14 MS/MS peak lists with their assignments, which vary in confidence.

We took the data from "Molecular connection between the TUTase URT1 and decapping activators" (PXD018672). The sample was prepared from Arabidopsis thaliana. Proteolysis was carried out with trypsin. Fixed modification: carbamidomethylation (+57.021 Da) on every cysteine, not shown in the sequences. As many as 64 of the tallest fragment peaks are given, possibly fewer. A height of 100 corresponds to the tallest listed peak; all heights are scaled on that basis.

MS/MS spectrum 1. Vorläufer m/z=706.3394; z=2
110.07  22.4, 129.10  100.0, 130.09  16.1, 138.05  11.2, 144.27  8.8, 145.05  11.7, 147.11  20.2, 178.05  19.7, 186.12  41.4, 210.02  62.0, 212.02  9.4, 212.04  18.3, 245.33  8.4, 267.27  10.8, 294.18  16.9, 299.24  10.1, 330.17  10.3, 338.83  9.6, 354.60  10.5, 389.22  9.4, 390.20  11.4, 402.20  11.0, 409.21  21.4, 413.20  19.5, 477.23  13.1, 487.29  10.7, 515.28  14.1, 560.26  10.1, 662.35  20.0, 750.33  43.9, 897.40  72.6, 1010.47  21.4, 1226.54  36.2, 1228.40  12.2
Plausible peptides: {"GKSEIFGSESGGEK": 0.99}
Chemical formula: C59H94N16O24
Mass error: +1.1 ppm
Bonds covered: 7 of 13
Observed mass: 1410.664 Da
Fragment ions: {"y1-H2O+": 129.10, "y9+": 897.40, "y8+": 750.33, "b2+": 186.12, "y12+": 1226.54, "y10+": 1010.47, "y1+": 147.11, "b6+": 662.35, "y1-NH3+": 130.09, "b5+": 515.28, "y5+": 477.23, "y4+": 390.20, "b4+": 402.20, "a5+": 487.29, "b12-NH3++": 560.26}

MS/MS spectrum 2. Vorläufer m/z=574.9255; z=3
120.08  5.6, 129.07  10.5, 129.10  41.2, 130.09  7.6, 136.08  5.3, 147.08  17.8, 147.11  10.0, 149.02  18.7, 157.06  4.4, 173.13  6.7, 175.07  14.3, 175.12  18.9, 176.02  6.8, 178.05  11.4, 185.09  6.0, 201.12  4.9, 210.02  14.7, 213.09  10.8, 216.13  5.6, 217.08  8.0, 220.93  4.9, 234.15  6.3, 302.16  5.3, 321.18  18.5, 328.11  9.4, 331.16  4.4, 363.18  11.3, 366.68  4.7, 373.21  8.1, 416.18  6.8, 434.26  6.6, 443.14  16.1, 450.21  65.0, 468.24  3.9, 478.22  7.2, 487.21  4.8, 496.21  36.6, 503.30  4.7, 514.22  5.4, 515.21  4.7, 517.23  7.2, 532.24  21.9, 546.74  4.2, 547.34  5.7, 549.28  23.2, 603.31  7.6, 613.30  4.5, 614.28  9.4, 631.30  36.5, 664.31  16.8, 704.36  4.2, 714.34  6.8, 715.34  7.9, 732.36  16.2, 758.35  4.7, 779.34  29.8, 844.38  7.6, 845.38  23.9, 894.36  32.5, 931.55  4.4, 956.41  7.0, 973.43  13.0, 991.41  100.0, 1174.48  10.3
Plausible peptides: {"SKDSNVTPDDDVSGMR": 0.99}
Chemical formula: C67H111N21O30S
Mass error: +1.2 ppm
Bonds covered: 12 of 15
Observed mass: 1721.755 Da
Fragment ions: {"y9+": 991.41, "y4+": 450.21, "y9++": 496.21, "b6+": 631.30, "y8+": 894.36, "y7+": 779.34, "y5+": 549.28, "b5+": 532.24, "y1+": 175.12, "y6+": 664.31, "b7+": 732.36, "int PDDD": 443.14, "y3+": 363.18, "int PD": 213.09, "b11+": 1174.48, "int PDD": 328.11, "b6-NH3+": 614.28, "a6+": 603.31, "b7-H2O+": 714.34, "int DSNV": 416.18, "int VT-CO": 173.13, "int PD-CO": 185.09, "b2+": 216.13, "b5-H2O+": 514.22, "int VT": 201.12, "b7++": 366.68, "b5-NH3+": 515.21, "b3+": 331.16, "y10++": 546.74}

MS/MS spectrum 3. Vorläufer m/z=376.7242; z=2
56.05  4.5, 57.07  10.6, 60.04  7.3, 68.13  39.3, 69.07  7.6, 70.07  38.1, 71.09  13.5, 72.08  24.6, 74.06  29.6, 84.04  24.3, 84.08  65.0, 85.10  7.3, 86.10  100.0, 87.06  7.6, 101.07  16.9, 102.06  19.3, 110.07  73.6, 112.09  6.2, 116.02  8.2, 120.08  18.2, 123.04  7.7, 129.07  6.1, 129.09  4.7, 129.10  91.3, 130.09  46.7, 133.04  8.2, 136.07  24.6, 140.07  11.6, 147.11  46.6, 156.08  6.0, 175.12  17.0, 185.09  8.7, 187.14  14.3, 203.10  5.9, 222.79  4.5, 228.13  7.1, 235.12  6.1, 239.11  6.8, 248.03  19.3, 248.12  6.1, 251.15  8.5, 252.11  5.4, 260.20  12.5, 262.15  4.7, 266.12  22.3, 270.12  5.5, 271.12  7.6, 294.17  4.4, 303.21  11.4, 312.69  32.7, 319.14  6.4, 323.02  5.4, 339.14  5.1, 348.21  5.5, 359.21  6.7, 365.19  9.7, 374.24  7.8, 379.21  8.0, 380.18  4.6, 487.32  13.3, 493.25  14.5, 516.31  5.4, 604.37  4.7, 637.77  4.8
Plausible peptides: {"GAHLNLK": 0.75, "GAHINLK": 0.20}
Observed mass: 751.434 Da
Fragment ions for the leading candidate: {"immonium L/I": 86.10, "y1-H2O+": 129.10, "immonium H": 110.07, "immonium K-NH3": 84.08, "y1-NH3+": 130.09, "y1+": 147.11, "y5++": 312.69, "b3+": 266.12, "a2+": 101.07, "b5+": 493.25, "y4+": 487.32, "y2+": 260.20, "int HLN": 365.19, "b4+": 379.21, "y3+": 374.24, "immonium N": 87.06, "b3-H2O+": 248.12, "b2+": 129.07, "y6++": 348.21}

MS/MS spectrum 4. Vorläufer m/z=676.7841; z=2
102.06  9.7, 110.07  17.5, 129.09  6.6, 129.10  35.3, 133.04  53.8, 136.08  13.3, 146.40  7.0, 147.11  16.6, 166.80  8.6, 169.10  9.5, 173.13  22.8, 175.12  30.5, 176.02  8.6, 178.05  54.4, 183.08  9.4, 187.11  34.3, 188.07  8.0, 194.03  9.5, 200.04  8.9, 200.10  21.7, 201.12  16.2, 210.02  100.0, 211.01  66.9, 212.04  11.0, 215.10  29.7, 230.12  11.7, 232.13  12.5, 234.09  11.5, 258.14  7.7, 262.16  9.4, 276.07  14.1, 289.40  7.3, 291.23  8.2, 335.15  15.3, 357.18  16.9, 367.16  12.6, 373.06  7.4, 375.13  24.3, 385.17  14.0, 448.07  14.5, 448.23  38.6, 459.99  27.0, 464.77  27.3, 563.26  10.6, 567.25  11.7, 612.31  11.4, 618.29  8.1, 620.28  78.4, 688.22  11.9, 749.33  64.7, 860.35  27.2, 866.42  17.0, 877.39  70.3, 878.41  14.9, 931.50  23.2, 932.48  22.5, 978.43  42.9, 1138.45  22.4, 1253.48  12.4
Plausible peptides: {"VDCTQEGDLCR": 0.99}
Chemical formula: C51H85N17O22S2
Mass error: +3.0 ppm
Bonds covered: 10 of 10
Observed mass: 1351.554 Da
Fragment ions: {"y5+": 620.28, "y7+": 877.39, "y6+": 749.33, "immonium C(cam)": 133.04, "y8+": 978.43, "y3+": 448.23, "a2+": 187.11, "y1+": 175.12, "b2+": 215.10, "y7-NH3+": 860.35, "b3+": 375.13, "y9+": 1138.45, "y2+": 335.15, "y10+": 1253.48, "y4+": 563.26, "immonium E": 102.06}

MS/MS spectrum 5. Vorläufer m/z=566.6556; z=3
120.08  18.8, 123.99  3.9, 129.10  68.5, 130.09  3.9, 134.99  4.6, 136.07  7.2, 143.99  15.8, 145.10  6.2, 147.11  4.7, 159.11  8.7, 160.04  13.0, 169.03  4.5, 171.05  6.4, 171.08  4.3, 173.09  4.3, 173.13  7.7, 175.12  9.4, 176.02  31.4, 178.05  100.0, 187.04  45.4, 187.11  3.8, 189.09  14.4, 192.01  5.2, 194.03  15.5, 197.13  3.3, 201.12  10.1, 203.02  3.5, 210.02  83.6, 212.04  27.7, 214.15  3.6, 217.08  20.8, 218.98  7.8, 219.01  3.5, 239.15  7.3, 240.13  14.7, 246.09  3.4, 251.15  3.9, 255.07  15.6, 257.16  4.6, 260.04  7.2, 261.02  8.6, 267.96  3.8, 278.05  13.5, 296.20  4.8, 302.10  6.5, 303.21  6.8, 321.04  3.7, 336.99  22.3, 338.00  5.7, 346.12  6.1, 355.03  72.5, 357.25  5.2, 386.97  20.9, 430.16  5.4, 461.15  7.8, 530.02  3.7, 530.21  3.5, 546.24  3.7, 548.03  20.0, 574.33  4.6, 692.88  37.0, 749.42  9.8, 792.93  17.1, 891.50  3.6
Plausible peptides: {"LSLPQRLEESLEKR": 0.90}
Chemical formula: C73H128N22O24
Mass error: -1.3 ppm
Bonds covered: 5 of 13
Observed mass: 1696.945 Da
Fragment ions: {"y11++": 692.88, "y13++": 792.93, "b2+": 201.12, "y12++": 749.42, "y1+": 175.12, "a2+": 173.13, "y2+": 303.21, "b3-H2O+": 296.20}

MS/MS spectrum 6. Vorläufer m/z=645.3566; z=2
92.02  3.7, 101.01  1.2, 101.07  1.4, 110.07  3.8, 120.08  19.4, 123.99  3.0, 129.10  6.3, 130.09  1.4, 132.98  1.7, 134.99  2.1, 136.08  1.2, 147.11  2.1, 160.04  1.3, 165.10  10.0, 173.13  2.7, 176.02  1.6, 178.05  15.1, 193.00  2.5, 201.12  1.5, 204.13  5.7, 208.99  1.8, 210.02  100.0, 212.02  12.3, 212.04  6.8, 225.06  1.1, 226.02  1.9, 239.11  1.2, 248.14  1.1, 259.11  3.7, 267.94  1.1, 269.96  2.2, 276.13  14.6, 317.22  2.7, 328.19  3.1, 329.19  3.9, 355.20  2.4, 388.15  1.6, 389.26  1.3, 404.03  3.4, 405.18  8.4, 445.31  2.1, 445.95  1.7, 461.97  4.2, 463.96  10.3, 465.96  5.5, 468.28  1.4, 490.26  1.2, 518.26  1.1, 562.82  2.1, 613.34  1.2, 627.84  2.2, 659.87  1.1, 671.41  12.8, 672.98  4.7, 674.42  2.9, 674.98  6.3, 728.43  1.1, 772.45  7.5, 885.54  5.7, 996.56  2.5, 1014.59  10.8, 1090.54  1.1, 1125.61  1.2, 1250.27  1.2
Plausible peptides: {"FQELTPEKLGK": 0.99}
Chemical formula: C59H96N14O18
Mass error: -3.1 ppm
Bonds covered: 8 of 10
Observed mass: 1288.699 Da
Fragment ions: {"immonium F": 120.08, "b2+": 276.13, "y6+": 671.41, "y9+": 1014.59, "b3+": 405.18, "y7+": 772.45, "y1-H2O+": 129.10, "y2+": 204.13, "y8+": 885.54, "b2-NH3+": 259.11, "y3+": 317.22, "int PEK": 355.20, "y10-H2O++": 562.82, "y1+": 147.11, "y4+": 445.31, "b3-NH3+": 388.15, "immonium Q": 101.07, "int PEKL": 468.28, "y1-NH3+": 130.09, "a4+": 490.26, "b4+": 518.26, "a2+": 248.14}

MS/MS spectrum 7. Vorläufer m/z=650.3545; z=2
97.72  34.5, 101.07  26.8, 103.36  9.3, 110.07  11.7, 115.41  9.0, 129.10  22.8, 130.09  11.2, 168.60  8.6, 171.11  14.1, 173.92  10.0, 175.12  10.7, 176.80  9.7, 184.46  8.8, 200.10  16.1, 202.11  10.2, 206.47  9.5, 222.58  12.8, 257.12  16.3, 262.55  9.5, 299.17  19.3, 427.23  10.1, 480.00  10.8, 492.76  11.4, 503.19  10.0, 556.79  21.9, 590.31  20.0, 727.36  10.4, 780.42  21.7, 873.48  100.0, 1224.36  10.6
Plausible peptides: {"VAQQPSDKASLR": 0.90}
Chemical formula: C54H94N18O19
Mass error: +0.1 ppm
Bonds covered: 4 of 11
Observed mass: 1298.694 Da
Fragment ions: {"y8+": 873.48, "immonium Q": 101.07, "y10-NH3++": 556.79, "b3+": 299.17, "b2+": 171.11, "y9-NH3++": 492.76, "y1+": 175.12, "b4+": 427.23}

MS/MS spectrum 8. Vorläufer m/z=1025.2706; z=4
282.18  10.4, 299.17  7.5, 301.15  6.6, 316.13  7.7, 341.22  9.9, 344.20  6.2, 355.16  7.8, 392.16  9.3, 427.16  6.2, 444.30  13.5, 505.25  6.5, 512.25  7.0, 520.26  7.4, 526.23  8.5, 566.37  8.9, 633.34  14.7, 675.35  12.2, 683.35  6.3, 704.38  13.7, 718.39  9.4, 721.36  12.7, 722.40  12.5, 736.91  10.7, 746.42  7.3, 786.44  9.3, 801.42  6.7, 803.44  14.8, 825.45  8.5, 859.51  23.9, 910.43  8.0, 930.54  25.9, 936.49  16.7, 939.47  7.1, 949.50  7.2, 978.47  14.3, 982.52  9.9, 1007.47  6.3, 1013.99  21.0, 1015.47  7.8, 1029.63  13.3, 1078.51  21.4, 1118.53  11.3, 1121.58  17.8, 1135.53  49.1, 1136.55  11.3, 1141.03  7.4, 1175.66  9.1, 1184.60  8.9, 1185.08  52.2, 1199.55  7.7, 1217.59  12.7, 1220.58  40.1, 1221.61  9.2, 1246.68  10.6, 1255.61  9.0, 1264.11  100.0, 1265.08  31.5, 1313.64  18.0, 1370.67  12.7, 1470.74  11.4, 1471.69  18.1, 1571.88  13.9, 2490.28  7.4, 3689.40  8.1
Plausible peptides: {"LIKPYMIAVQSNNVSAVNEALNEIYVEEEDYDRLR": 0.90}
Chemical formula: C180H285N47O60S
Mass error: +2.9 ppm
Bonds covered: 15 of 34
Observed mass: 4097.053 Da
Fragment ions: {"y21++": 1264.11, "y19++": 1185.08, "y18++": 1135.53, "y20++": 1220.58, "b8+": 930.54, "b7+": 859.51, "y17++": 1078.51, "y16++": 1013.99, "y22++": 1313.64, "y15++": 978.47, "b14+": 1571.88, "y5-H2O+": 704.38, "y3+": 444.30, "b9+": 1029.63, "y23++": 1370.67, "y5+": 722.40, "int PYMIAV": 675.35, "b13++": 736.91, "int PYM": 392.16, "b14++": 786.44, "y21-NH3++": 1255.61, "int SNN": 316.13, "int AVQ": 299.17, "int KPYM": 520.26, "b6+": 746.42, "int NVS": 301.15}

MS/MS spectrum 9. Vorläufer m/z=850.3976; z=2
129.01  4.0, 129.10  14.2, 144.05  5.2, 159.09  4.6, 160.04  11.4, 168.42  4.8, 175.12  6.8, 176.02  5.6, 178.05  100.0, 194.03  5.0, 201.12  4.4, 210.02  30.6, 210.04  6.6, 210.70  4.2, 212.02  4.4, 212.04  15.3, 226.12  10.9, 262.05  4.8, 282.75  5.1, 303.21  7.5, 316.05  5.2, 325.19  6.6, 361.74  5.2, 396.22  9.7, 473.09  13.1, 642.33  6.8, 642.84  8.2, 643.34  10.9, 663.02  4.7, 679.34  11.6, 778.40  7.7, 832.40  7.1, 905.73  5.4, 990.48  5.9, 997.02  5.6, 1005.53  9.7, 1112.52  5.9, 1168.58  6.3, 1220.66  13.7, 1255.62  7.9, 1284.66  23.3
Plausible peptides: {"GDASNSYNLVSSSDKR": 0.90}
Chemical formula: C68H110N22O29
Mass error: -0.2 ppm
Bonds covered: 7 of 15
Observed mass: 1698.781 Da
Fragment ions: {"y6+": 679.34, "y9+": 1005.53, "y11+": 1255.62, "y7+": 778.40, "y2+": 303.21, "y1+": 175.12, "y10+": 1168.58}

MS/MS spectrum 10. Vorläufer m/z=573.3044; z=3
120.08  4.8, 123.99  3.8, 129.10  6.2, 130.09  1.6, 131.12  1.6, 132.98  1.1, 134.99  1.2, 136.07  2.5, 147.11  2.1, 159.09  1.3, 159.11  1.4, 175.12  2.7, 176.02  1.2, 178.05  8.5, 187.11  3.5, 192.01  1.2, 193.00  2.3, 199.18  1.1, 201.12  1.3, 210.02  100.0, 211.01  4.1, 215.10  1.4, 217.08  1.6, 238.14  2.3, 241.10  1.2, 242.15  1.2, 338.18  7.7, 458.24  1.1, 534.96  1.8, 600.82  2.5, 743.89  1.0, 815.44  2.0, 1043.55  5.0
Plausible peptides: {"DVFRPSLLDAESGRR": 0.90}
Chemical formula: C73H120N24O24
Mass error: +0.4 ppm
Bonds covered: 7 of 14
Observed mass: 1716.891 Da
Fragment ions: {"y6++": 338.18, "b9+": 1043.55, "immonium F": 120.08, "a2+": 187.11, "y1+": 175.12, "y11++": 600.82, "y4++": 238.14, "b7+": 815.44, "y14+++": 534.96, "b2+": 215.10, "y4-NH3+": 458.24, "y13-NH3++": 743.89}

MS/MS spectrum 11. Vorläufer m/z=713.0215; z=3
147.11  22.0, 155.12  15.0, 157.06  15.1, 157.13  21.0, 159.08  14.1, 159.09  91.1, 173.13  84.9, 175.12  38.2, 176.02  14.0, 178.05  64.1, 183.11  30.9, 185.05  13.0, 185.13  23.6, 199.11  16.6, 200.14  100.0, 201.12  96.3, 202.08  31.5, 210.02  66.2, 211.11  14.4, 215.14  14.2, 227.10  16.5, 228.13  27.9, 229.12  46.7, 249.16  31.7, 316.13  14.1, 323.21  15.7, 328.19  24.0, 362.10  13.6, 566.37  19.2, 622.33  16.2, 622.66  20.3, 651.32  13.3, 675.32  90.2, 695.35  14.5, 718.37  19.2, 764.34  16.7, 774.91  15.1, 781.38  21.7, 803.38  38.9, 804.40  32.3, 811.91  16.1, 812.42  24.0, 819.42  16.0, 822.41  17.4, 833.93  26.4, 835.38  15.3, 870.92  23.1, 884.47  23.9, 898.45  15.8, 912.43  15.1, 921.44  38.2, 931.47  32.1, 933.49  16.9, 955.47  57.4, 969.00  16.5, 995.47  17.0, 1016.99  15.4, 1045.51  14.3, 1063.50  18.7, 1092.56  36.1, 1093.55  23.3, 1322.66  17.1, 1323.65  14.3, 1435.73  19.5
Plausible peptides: {"NLDDMILDYLKQPACTAR": 0.90}
Chemical formula: C91H149N25O30S2
Mass error: +3.9 ppm
Bonds covered: 8 of 17
Observed mass: 2136.043 Da
Fragment ions: {"a2+": 200.14, "y6+": 675.32, "y7+": 803.38, "y1+": 175.12, "y8+": 931.47, "b2+": 228.13, "y12+": 1435.73, "y12++": 718.37, "y11+": 1322.66, "y13++": 774.91, "b2-NH3+": 211.11, "int DDM": 362.10}

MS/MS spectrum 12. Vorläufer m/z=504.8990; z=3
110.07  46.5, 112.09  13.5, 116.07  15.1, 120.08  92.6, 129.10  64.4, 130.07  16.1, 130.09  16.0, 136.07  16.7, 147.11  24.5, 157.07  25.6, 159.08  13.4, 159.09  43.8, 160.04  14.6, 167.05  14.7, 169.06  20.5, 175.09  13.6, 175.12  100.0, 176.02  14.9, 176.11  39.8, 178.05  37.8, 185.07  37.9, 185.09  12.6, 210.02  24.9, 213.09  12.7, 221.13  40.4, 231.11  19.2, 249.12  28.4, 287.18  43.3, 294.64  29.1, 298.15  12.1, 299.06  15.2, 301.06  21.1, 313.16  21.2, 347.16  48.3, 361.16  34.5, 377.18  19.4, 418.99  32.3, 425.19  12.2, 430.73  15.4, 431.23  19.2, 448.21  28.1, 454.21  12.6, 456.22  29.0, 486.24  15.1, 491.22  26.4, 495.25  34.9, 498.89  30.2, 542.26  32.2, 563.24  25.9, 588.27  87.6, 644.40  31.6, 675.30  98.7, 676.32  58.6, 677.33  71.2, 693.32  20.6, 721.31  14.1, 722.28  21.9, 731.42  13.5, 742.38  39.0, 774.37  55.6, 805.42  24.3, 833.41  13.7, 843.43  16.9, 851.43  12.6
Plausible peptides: {"QGETWHVSPNSDR": 0.99}
Chemical formula: C63H93N21O23
Mass error: -0.1 ppm
Bonds covered: 7 of 12
Observed mass: 1511.675 Da
Fragment ions: {"y1+": 175.12, "y6+": 675.30, "y5+": 588.27, "y7+": 774.37, "immonium H": 110.07, "immonium W": 159.09, "b6-H2O++": 361.16, "precursor-H2O+++": 498.89, "y5++": 294.64, "y8++": 456.22, "y4+": 491.22, "b6-NH3+": 722.28, "b2-NH3+": 169.06, "y3+": 377.18, "b6-H2O+": 721.31, "immonium R-NH3": 112.09, "b8-H2O++": 454.21, "int TWH": 425.19}

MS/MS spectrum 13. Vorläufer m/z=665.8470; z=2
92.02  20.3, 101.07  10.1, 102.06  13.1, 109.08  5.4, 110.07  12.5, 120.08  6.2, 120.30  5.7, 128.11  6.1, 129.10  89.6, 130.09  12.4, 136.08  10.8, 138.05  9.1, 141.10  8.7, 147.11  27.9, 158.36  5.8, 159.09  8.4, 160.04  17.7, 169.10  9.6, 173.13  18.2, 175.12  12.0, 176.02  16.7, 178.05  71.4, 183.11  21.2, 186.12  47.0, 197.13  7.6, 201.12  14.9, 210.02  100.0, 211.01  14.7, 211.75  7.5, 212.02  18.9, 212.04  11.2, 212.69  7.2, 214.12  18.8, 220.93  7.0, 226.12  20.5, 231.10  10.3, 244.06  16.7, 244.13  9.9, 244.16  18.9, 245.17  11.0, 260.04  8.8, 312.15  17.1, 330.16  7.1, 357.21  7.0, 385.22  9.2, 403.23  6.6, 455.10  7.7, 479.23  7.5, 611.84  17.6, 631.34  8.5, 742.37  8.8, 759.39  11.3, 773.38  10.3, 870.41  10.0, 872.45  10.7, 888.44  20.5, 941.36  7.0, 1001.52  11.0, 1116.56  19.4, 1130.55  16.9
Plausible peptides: {"VTELEQEVQQK": 0.99}
Chemical formula: C56H95N15O22
Mass error: +1.4 ppm
Bonds covered: 7 of 10
Observed mass: 1329.679 Da
Fragment ions: {"y1-H2O+": 129.10, "y1+": 147.11, "b2-H2O+": 183.11, "y7+": 888.44, "a2+": 173.13, "b3-H2O+": 312.15, "y9+": 1130.55, "b2+": 201.12, "immonium E": 102.06, "y1-NH3+": 130.09, "y6+": 759.39, "y8+": 1001.52, "immonium Q": 101.07, "y3-H2O+": 385.22, "y6-NH3+": 742.37, "y5+": 631.34, "b3+": 330.16, "y3+": 403.23}

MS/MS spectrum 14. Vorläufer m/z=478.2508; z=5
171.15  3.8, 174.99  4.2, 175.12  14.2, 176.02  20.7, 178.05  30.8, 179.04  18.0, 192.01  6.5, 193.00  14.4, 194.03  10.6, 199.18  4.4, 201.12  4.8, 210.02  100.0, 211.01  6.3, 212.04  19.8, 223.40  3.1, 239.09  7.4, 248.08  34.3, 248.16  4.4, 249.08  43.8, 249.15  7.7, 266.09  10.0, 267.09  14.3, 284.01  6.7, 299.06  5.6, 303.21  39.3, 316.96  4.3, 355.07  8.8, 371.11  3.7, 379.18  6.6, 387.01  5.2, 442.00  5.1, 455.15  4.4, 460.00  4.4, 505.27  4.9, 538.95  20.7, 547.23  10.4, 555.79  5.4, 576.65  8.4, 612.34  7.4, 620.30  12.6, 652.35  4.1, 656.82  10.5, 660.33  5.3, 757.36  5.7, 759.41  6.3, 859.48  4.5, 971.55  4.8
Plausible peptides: {"VGSSTDLIVQRVEFVHDSDKR": 0.90}
Chemical formula: C102H167N31O35
Mass error: -2.7 ppm
Bonds covered: 8 of 20
Observed mass: 2386.218 Da
Fragment ions: {"y2+": 303.21, "y13+++": 538.95, "y1+": 175.12, "y5+": 620.30, "b6+": 547.23, "y14+++": 576.65, "y6++": 379.18, "y6+": 757.36, "y4+": 505.27, "int HDSD": 455.15}